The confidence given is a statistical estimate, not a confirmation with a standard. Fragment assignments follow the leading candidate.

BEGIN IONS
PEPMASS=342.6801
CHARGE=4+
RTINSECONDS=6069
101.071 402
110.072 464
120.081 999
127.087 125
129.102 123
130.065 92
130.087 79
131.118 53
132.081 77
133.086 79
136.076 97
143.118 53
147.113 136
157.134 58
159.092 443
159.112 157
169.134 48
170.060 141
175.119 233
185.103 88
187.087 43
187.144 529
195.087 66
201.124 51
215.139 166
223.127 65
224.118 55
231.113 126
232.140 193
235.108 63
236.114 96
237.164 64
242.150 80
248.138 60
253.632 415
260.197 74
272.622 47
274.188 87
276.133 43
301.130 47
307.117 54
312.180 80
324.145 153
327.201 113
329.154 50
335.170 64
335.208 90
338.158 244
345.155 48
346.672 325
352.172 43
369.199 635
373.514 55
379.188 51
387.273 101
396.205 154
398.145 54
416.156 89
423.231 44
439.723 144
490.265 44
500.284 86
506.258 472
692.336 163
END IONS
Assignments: 101.071 [immonium Q]; 110.072 [immonium H]; 120.081 [immonium F]; 159.092 [immonium W]; 175.119 [y(1)]; 185.103 [y(3)++]; 187.144 [a(2)]; 195.087 [int HG]; 215.139 [b(2)]; 232.140 [y(2)]; 235.108 [int FS]; 242.150 [int LQ]; 248.138 [int QF-CO]; 253.632 [y(4)++]; 276.133 [int QF]; 324.145 [int WH]; 338.158 [y(5)-NH3++]; 346.672 [y(5)++]; 352.172 [y(3)-NH3]; 369.199 [y(3)]; 396.205 [y(6)++]; 439.723 [y(7)++]; 490.265 [b(4)]; 506.258 [y(4)]; 692.336 [y(5)]
Proposed sequence: TLQFSVWHHGR [very strong]
Mods: none | Precursor mass error: +1.3 ppm | Share of listed intensity explained: 68% | Bond coverage: 8 of 10 | Protein: Synaptotagmin-like protein 4 (SYTL4, Q96C24) | Stretches of unproven order: T1-L2, Q3-F4

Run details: Sample origin: Homo sapiens. Recorded for this sample: material: peripheral blood mononuclear cell nuclear extract; treatment: none (nuclear proteome); extract: nuclear extract, FASP digest; method: label-free, SAX fractionation; fraction: SAX pH 8. Cleaved with trypsin. The method of fragmentation was HCD.